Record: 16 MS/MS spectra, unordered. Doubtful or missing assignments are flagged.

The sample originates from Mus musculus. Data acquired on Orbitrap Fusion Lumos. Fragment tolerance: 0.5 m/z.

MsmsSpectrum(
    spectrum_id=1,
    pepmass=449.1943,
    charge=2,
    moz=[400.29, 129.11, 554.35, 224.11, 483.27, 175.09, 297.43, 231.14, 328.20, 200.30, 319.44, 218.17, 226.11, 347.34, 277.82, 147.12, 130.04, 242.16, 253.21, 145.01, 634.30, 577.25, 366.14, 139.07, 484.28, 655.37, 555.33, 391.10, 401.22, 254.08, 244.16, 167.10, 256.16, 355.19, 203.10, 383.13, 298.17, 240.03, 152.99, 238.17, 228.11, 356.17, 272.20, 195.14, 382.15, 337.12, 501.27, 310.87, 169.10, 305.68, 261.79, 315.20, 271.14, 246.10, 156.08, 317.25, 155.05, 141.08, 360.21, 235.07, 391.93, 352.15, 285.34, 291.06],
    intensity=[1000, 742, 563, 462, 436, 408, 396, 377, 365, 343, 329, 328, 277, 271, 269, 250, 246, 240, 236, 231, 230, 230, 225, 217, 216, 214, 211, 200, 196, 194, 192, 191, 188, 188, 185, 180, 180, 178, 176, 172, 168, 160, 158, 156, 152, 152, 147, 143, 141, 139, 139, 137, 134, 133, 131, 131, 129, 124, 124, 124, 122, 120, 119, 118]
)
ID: SGTAT[Phospho]PQR
P(correct): 98%
Close rivals: none in contention
Precursor error: -1.4 ppm
Matched intensity: 23%
Bonds covered: 4 of 7
From protein: 5'-AMP-activated protein kinase catalytic subunit alpha-1 (Prkaa1, Q5EG47)
Protein's organism: Mus musculus
Measured neutral mass: 896.374 Da
Order taken from the database: S1-G2, T5-Q7
Interpreted peaks:
ion	m/z
y1	175.09
b2	145.01
b3	246.10
b4	317.25
y4-98	483.27
y5-98	554.35
y6-98	655.37
y6-98(2+)	328.20
b3-18	228.11
b6-18	577.25
a3	218.17
y5-98 isotope	555.33

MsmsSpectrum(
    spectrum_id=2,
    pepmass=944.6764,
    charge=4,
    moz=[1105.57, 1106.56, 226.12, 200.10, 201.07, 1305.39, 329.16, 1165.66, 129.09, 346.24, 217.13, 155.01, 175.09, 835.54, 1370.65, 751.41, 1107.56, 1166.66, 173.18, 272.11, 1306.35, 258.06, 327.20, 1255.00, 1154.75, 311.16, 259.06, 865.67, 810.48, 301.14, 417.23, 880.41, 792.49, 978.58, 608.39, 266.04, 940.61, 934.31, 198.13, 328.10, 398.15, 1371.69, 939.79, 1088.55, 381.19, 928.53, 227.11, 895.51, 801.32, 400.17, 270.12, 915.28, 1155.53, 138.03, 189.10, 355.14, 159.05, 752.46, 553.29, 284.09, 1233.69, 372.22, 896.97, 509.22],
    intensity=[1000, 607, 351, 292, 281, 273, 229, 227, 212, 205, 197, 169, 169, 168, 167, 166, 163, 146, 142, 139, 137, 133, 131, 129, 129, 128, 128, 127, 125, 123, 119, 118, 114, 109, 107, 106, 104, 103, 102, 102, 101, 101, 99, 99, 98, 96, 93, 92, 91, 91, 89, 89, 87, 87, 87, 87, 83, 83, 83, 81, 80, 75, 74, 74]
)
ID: unidentified
Measured neutral mass: 3774.676 Da

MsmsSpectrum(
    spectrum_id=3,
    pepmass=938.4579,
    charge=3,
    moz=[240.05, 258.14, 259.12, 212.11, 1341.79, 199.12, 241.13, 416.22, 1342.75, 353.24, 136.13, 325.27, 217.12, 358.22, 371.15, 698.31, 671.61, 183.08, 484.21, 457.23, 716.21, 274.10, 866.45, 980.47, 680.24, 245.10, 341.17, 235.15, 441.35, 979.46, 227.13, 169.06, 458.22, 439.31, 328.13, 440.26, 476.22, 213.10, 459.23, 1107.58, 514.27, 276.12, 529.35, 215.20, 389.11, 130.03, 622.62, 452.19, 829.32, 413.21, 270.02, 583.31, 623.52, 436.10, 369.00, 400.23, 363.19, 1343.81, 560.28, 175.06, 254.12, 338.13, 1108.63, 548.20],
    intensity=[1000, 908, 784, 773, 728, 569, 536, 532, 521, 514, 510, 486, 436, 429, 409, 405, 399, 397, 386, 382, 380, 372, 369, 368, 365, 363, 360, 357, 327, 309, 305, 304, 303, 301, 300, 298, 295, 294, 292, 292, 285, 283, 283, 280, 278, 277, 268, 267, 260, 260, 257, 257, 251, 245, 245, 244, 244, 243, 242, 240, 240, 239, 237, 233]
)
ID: ASVIMVDELLS[Phospho]AYPHQLSFSEAGLR
P(correct): 70%
Close rivals: AS[Phospho]VIMVDELLSAYPHQLSFSEAGLR (confidence 10%); ASVIMVDELLSAY[Phospho]PHQLSFSEAGLR (confidence 10%)
The doubt is over which residue is modified.
From protein: Sodium/potassium/calcium exchanger 3 (Slc24a3, Q99PD7)
Protein's organism: Mus musculus
Measured neutral mass: 2812.352 Da
Interpreted peaks under the best match:
ion	m/z
y1	175.06
y4	416.22
y8	866.45
y9	979.46
y10	1107.58
y12	1341.79
y12(2+)	671.61
b3	258.14
b4	371.15
b7	716.21
b4-18	353.24
b5-18	484.21
b6-18	583.31
b7-18	698.31
immonium Y	136.13
y10 isotope	1108.63
y12 isotope	1342.75

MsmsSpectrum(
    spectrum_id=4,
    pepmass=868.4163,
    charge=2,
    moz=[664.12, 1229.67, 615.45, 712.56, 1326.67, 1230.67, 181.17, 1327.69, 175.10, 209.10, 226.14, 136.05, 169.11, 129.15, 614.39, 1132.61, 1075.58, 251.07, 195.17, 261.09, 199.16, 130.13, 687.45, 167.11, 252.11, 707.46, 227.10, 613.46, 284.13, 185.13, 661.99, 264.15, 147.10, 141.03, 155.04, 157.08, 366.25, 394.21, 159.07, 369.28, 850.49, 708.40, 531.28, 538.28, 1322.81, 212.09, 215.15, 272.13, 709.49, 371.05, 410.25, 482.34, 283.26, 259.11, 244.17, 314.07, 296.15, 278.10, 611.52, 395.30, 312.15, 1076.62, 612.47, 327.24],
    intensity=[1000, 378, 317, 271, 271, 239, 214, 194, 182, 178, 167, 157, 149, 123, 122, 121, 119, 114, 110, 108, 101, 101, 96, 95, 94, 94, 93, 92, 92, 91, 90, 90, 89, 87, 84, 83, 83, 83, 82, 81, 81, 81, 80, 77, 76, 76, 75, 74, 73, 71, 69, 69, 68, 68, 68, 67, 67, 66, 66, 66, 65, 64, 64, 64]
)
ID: MT[Phospho]PPPGPQYGVGSVLR
P(correct): 99%
Close rivals: none in contention
Precursor error: +0.9 ppm
Matched intensity: 51%
Bonds covered: 9 of 15
From protein: Protein piccolo (Pclo, Q9QYX7)
Protein's organism: Mus musculus
Measured neutral mass: 1734.818 Da
Order taken from the database: M1-T2, P7-Q8, G10-V11, G12-L15
Interpreted peaks:
ion	m/z
y1	175.10
y5	531.28
y7	687.45
y8	850.49
y10	1075.58
y10(2+)	538.28
y11	1132.61
y12	1229.67
y12(2+)	615.45
y13	1326.67
y13(2+)	664.12
y14(2+)	712.56
b3	410.25
y1-18	157.08
y3-18	369.28
y6-17	613.46
b2-98	215.15
b3-98	312.15
immonium Y	136.05
y10 isotope	1076.62
y12 isotope	1230.67
y13 isotope	1327.69

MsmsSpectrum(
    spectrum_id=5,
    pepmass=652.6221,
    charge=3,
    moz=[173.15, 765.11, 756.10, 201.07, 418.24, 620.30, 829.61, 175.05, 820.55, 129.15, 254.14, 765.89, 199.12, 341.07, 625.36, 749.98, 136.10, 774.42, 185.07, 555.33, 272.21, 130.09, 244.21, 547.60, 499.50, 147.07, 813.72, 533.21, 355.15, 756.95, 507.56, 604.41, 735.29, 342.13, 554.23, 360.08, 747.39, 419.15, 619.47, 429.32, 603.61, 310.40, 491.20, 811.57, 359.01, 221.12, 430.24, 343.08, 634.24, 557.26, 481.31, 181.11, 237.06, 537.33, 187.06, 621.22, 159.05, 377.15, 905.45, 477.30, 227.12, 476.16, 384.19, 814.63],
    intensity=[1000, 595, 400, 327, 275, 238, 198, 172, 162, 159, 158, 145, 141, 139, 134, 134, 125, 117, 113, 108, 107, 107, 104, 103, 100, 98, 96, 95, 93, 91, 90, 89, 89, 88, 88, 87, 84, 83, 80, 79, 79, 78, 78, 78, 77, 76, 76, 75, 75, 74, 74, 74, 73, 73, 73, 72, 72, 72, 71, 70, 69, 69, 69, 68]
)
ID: SLEPRPWSS[Phospho]TDSDGSVR
P(correct): 50%
Close rivals: SLEPRPWSST[Phospho]DSDGSVR (confidence 30%); SLEPRPWS[Phospho]STDSDGSVR (confidence 15%)
The doubt is over which residue is modified.
From protein: R3H domain-containing protein 2 (R3hdm2, Q80TM6)
Protein's organism: Mus musculus
Measured neutral mass: 1954.844 Da
Interpreted peaks under the best match:
ion	m/z
y1	175.05
y3(2+)	181.11
y4	418.24
y5	533.21
y6	620.30
y7	735.29
y14(2+)	813.72
b2	201.07
b8(2+)	477.30
y9-98	905.45
y15-98(2+)	829.61
a2	173.15
a5	555.33
y13(2+) or y14-98(2+)	765.11
immonium W	159.05
y4 isotope	419.15
y6 isotope	621.22

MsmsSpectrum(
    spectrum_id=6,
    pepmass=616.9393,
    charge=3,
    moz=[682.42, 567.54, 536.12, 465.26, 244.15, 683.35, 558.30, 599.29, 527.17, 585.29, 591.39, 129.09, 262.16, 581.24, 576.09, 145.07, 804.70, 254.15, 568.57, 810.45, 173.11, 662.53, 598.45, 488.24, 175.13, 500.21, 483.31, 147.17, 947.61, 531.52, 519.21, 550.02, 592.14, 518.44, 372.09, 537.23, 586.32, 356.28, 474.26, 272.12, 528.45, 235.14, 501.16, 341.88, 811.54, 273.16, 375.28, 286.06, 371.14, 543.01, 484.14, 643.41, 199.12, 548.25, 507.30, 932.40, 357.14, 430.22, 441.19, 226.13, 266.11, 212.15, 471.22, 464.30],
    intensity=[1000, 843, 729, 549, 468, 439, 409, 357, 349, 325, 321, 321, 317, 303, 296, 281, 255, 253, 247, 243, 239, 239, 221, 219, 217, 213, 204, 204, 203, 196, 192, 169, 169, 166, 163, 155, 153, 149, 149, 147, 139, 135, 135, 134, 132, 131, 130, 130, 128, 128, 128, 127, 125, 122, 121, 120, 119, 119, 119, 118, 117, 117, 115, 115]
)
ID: AAS[Phospho]SEAAPHHQPPPESR
P(correct): 60%
Close rivals: AASS[Phospho]EAAPHHQPPPESR (confidence 35%)
The doubt is over which residue is modified.
From protein: Striated muscle-specific serine/threonine-protein kinase (Speg, Q62407)
Protein's organism: Mus musculus
Measured neutral mass: 1847.796 Da
Interpreted peaks under the best match:
ion	m/z
y1	175.13
y2	262.16
y4	488.24
y5	585.29
y6	682.42
y6(2+)	341.88
y7	810.45
y8	947.61
y8(2+)	474.26
y9(2+)	543.01
y10(2+)	591.39
y12(2+)	662.53
b3-98	212.15
y4-17 or b10-98(2+)	471.22
y5 isotope	586.32
y6 isotope	683.35
y7 isotope	811.54

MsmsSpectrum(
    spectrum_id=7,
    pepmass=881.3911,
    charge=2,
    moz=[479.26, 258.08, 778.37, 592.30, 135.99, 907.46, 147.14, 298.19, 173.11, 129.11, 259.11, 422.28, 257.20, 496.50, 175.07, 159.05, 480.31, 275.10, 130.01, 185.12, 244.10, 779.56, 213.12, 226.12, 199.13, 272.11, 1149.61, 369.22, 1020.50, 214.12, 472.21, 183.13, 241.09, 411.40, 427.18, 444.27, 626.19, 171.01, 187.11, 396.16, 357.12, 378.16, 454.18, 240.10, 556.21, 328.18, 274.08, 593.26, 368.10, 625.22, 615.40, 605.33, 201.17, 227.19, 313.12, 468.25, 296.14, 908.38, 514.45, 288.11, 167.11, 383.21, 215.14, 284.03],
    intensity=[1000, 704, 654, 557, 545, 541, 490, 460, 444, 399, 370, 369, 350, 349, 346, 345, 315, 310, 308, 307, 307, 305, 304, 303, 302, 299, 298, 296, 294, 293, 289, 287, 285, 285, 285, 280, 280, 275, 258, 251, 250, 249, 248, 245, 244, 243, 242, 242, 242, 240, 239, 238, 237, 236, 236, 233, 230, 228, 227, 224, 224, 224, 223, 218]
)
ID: GDAS[Phospho]TTEIEWLGFQK
P(correct): 60%
Close rivals: GDAST[Phospho]TEIEWLGFQK (confidence 25%); GDASTT[Phospho]EIEWLGFQK (confidence 10%)
The doubt is over which residue is modified.
From protein: Ermin (Ermn, Q5EBJ4)
Protein's organism: Mus musculus
Measured neutral mass: 1760.768 Da
Interpreted peaks under the best match:
ion	m/z
y1	147.14
y2	275.10
y3	422.28
y4	479.26
y5	592.30
y6	778.37
y7	907.46
y7(2+)	454.18
y8	1020.50
y9	1149.61
b2	173.11
b3	244.10
y1-18	129.11
y2-18	257.20
b3-18	226.12
b4-98	313.12
immonium W	159.05
y4 isotope	480.31
y5 isotope	593.26
y6 isotope	779.56
y7 isotope	908.38

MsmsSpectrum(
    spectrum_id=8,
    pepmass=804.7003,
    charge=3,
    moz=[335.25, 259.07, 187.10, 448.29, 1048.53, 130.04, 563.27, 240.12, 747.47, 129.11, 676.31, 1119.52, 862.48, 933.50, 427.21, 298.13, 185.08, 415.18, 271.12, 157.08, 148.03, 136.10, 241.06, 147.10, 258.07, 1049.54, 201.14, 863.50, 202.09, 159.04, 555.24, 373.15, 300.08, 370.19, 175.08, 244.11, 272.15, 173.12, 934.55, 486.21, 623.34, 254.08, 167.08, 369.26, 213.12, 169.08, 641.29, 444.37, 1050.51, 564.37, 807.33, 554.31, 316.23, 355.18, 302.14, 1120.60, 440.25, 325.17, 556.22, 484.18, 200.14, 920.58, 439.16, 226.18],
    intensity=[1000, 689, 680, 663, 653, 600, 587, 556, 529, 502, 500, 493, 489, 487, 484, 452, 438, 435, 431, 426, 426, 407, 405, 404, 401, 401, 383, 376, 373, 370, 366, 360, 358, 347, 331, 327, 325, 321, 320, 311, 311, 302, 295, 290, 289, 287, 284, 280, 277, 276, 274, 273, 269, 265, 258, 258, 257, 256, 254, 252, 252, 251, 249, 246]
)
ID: SNSVS[Phospho]PSPSLEQADADALDISTK
P(correct): 50%
Close rivals: SNSVSPSPS[Phospho]LEQADADALDISTK (confidence 25%); SNSVSPS[Phospho]PSLEQADADALDISTK (confidence 20%)
The doubt is over which residue is modified.
From protein: Pleckstrin homology domain-containing family D member 1 (Plekhd1, B2RPU2)
Protein's organism: Mus musculus
Measured neutral mass: 2411.079 Da
Interpreted peaks under the best match:
ion	m/z
y1	147.10
y3	335.25
y4	448.29
y5	563.27
y6	676.31
y7	747.47
y8	862.48
y9	933.50
y10	1048.53
y11	1119.52
b5	555.24
y1-18	129.11
y18-18(2+)	920.58
b3-18	271.12
b6-98	554.31
b7-98	641.29
b4-18 or b7(2+)	370.19
y5 isotope	564.37
y9 isotope	934.55
y10 isotope	1049.54
y11 isotope	1120.60

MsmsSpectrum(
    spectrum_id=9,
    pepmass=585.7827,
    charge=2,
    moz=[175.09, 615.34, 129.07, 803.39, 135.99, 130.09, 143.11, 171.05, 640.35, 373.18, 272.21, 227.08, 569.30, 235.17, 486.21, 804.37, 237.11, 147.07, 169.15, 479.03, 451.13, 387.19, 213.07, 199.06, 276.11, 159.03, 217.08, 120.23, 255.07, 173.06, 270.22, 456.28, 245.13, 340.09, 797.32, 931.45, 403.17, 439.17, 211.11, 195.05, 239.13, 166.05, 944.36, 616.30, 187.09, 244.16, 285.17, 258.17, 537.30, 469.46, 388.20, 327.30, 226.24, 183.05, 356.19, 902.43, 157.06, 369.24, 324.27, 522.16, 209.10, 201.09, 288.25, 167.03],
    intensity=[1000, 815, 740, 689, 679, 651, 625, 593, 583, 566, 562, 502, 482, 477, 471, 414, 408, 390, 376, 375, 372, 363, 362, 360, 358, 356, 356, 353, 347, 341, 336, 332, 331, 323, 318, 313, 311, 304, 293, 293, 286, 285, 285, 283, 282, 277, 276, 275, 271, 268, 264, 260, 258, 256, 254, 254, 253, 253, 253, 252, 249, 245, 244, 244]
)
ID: GIVYAIS[Phospho]PDR
P(correct): 99%
Close rivals: none in contention
Precursor error: +2.3 ppm
Matched intensity: 31%
Bonds covered: 4 of 9
From protein: Serine/threonine-protein kinase DCLK1 (Dclk1, Q9JLM8)
Protein's organism: Mus musculus
Measured neutral mass: 1169.551 Da
Order taken from the database: G1-I2, Y4-S7, P8-D9
Interpreted peaks:
ion	m/z
y1	175.09
y3	387.19
y7(2+)	451.13
b2	171.05
b3	270.22
y1-18	157.06
y3-18	369.24
y4-98	456.28
y5-98	569.30
y5-98(2+)	285.17
y6-98	640.35
y7-98	803.39
y8-98	902.43
a2	143.11
immonium Y	135.99
y7-98 isotope	804.37

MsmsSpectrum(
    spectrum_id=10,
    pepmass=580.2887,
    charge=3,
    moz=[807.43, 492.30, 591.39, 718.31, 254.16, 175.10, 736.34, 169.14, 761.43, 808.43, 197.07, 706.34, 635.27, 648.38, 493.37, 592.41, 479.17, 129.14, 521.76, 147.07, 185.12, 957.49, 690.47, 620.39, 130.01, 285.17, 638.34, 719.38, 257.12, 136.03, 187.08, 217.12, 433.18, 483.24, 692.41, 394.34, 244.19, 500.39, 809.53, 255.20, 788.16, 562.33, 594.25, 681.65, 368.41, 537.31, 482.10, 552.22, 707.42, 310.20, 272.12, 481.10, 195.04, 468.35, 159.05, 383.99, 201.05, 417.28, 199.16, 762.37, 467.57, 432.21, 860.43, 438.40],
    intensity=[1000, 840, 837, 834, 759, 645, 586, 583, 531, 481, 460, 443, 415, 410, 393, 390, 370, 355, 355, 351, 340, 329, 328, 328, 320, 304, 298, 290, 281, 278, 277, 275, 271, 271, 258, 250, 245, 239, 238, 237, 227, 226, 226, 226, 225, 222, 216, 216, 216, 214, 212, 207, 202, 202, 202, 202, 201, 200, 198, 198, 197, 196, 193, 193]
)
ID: RPS[Phospho]VDTPVTDVGFLR
P(correct): 99%
Close rivals: none in contention
Precursor error: -0.5 ppm
Matched intensity: 43%
Bonds covered: 8 of 14
From protein: Brain-enriched guanylate kinase-associated protein (Begain, Q68EF6)
Protein's organism: Mus musculus
Measured neutral mass: 1737.844 Da
Order taken from the database: R1-P2, S3-D5, P7-V8, G12-L14
Interpreted peaks:
ion	m/z
y1	175.10
y4	492.30
y5	591.39
y6	706.34
y7	807.43
b2	254.16
b5	635.27
b6	736.34
b5-98	537.31
b6-98	638.34
b6-18	718.31
b7-98(2+)	368.41
b9-98(2+)	468.35
a1	129.14
b7(2+) or y3-18	417.28
y5 isotope	592.41
y6 isotope	707.42
b6-18 isotope	719.38
y7 isotope	808.43

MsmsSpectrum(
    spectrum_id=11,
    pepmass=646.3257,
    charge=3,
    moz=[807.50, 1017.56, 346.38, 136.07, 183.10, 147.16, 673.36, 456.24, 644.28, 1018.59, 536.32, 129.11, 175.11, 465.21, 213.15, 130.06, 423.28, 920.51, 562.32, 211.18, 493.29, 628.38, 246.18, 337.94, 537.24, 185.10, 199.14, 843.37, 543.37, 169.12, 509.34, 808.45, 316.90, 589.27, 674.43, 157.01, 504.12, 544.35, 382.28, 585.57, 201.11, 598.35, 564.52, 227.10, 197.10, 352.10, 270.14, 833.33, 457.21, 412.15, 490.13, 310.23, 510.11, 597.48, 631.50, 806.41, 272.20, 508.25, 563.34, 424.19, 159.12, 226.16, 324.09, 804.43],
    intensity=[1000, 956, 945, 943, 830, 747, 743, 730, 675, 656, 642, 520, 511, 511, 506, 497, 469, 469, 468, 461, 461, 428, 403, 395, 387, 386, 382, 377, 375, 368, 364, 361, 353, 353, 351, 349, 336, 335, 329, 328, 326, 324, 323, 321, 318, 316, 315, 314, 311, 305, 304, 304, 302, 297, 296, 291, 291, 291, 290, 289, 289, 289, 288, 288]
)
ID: SS[Phospho]QGVLHMPLYTSPIVK
P(correct): 55%
Close rivals: S[Phospho]SQGVLHMPLYTSPIVK (confidence 45%)
The doubt is over which residue is modified.
From protein: Hormone-sensitive lipase (Lipe, P54310)
Protein's organism: Mus musculus
Measured neutral mass: 1935.955 Da
Interpreted peaks under the best match:
ion	m/z
y1	147.16
y2	246.18
y4	456.24
y5	543.37
y5(2+)	272.20
y6	644.28
y7	807.50
y1-18	129.11
b7-98(2+)	346.38
b11-98(2+)	598.35
a2	227.10
y9(2+) or b9(2+)	509.34
y8 or b8	920.51
y9 or b9	1017.56
immonium Y	136.07
y7 isotope	808.45

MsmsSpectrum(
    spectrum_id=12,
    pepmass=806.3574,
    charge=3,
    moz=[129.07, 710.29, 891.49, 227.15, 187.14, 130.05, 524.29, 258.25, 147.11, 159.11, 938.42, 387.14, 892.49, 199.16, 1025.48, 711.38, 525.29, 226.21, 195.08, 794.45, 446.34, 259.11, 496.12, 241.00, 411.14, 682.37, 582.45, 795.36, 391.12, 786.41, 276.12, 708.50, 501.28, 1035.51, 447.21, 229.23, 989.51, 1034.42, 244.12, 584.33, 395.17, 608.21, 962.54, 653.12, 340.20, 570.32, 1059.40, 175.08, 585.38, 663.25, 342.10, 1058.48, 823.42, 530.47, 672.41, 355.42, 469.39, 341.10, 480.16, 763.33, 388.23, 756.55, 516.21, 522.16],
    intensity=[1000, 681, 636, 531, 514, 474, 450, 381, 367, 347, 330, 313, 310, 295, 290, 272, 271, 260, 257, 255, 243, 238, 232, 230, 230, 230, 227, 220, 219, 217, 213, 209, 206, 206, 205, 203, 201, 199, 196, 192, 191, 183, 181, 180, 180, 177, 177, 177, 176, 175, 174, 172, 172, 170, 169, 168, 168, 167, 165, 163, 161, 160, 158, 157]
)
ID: HGTDLWIDSMNSAPSHS[Phospho]PEKK
P(correct): 95%
Close rivals: none in contention
Precursor error: -0.6 ppm
Matched intensity: 40%
Bonds covered: 11 of 20
From protein: ADP-ribosylation factor GTPase-activating protein 2 (Arfgap2, Q99K28)
Protein's organism: Mus musculus
Measured neutral mass: 2416.050 Da
Order taken from the database: H1-G2, T3-D4, M10-A13, S15-S17, P18-K20
Interpreted peaks:
ion	m/z
y1	147.11
y4	501.28
y8	989.51
b2	195.08
b4	411.14
b5	524.29
b6	710.29
b7	823.42
b8	938.42
b9	1025.48
b14(2+)	763.33
y1-18	129.07
y5-98	570.32
y7-98	794.45
y8-98	891.49
y9-98	962.54
y11-98(2+)	582.45
a6 or b19-98(3+)	682.37
immonium W	159.11
b6 isotope	711.38

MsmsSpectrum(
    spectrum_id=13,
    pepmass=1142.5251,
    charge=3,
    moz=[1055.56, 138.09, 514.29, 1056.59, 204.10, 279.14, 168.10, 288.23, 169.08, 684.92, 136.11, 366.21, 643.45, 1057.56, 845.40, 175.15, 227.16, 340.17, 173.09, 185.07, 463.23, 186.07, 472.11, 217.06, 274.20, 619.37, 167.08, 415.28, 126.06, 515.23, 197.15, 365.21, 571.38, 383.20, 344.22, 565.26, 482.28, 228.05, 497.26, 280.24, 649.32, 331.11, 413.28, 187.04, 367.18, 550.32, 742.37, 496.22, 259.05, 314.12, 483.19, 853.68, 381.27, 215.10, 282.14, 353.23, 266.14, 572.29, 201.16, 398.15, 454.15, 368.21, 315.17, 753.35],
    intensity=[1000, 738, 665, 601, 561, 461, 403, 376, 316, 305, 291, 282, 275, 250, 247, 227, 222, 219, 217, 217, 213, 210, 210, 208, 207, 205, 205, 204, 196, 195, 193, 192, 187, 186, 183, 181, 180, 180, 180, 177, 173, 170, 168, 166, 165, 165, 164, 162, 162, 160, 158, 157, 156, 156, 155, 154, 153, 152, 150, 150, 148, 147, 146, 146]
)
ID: no reliable match
Measured neutral mass: 3424.553 Da

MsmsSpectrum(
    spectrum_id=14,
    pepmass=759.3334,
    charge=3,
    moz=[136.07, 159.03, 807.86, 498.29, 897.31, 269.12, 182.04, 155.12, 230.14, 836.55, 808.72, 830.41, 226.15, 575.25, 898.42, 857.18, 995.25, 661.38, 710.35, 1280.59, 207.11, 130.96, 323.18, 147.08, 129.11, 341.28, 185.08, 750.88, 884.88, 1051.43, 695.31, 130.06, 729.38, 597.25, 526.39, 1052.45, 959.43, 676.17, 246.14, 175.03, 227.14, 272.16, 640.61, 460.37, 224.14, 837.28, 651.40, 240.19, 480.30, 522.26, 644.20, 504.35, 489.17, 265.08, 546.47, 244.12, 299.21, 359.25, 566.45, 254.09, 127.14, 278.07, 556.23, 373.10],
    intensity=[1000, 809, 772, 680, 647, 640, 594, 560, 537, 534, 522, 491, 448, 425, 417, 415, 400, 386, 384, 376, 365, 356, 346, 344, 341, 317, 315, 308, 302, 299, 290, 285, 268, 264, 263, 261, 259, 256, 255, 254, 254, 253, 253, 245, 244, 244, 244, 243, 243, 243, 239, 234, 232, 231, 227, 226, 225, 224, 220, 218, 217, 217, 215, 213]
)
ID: SAAYNGPPAS[Phospho]PSHETGAFAHAR
P(correct): 98%
Close rivals: none in contention
Precursor error: -1.0 ppm
Matched intensity: 38%
Bonds covered: 11 of 21
From protein: Serine/threonine-protein kinase MARK1 (Mark1, Q8VHJ5)
Protein's organism: Mus musculus
Measured neutral mass: 2274.978 Da
Order taken from the database: S1-A2, Y4-N5, P8-S10, P11-H13, G16-H20
Interpreted peaks:
ion	m/z
y1	175.03
y2	246.14
y7	729.38
y8	830.41
y9	959.43
y9(2+)	480.30
y12	1280.59
y12(2+)	640.61
y16(2+)	857.18
b2	159.03
b3	230.14
b5(2+)	254.09
b7	661.38
b21(2+)	1051.43
y17-98(2+)	836.55
b5-18	489.17
b7-17	644.20
b11-98(2+)	498.29
y16-98(2+) or y15(2+)	807.86
immonium Y	136.07

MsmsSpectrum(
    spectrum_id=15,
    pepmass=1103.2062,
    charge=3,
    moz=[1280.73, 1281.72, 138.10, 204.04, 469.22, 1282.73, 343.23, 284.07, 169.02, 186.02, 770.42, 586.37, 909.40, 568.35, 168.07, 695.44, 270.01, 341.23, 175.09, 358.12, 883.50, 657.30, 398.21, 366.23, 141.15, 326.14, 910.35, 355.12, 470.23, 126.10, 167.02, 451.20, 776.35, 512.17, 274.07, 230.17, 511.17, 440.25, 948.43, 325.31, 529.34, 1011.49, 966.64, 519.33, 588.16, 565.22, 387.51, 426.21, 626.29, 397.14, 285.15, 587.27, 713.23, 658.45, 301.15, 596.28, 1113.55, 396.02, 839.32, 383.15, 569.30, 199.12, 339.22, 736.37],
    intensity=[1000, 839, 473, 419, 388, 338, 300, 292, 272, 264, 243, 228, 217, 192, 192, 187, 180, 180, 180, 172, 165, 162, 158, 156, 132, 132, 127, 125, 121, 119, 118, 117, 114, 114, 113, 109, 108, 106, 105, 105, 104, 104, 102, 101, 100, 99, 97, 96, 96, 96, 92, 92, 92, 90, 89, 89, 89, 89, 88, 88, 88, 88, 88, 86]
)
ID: unassigned
Measured neutral mass: 3306.597 Da

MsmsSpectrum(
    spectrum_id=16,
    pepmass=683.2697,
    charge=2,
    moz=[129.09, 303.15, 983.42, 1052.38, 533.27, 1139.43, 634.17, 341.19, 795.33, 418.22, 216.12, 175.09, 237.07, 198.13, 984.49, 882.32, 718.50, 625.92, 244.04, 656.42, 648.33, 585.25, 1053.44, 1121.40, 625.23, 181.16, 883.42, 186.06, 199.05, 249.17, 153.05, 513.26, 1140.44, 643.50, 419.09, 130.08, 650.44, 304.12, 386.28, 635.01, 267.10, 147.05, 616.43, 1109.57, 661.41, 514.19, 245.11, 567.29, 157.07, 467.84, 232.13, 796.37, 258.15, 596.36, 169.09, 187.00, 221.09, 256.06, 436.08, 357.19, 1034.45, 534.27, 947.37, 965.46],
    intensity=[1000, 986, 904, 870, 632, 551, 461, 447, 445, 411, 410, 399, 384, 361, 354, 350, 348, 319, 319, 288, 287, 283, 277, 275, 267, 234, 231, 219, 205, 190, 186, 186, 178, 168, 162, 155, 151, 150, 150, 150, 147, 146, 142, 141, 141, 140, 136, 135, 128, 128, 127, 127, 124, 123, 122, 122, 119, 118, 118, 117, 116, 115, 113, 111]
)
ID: KSS[Phospho]TSFDDDAGR
P(correct): 85%
Close rivals: KSST[Phospho]SFDDDAGR (confidence 10%); KSSTS[Phospho]FDDDAGR (confidence 5%)
The doubt is over which residue is modified.
Precursor error: +0.2 ppm
Matched intensity: 53%
Bonds covered: 10 of 11
From protein: Protein piccolo (Pclo, Q9QYX7)
Protein's organism: Mus musculus
Measured neutral mass: 1364.525 Da
Order taken from the database: K1-S2
Interpreted peaks under the best match:
ion	m/z
y1	175.09
y2	232.13
y3	303.15
y4	418.22
y5	533.27
y6	648.33
y7	795.33
y8	882.32
y9	983.42
b2	216.12
b11(2+)	596.36
y1-18	157.07
y10-98	1052.38
y11-98	1139.43
b2-18	198.13
b4-98	386.28
b9-98 or y9-18	965.46
prec-98(2+)	634.17
y4 isotope	419.09
y5 isotope	534.27
y7 isotope	796.37
y8 isotope	883.42
y9 isotope	984.49
y10-98 isotope	1053.44
y11-98 isotope	1140.44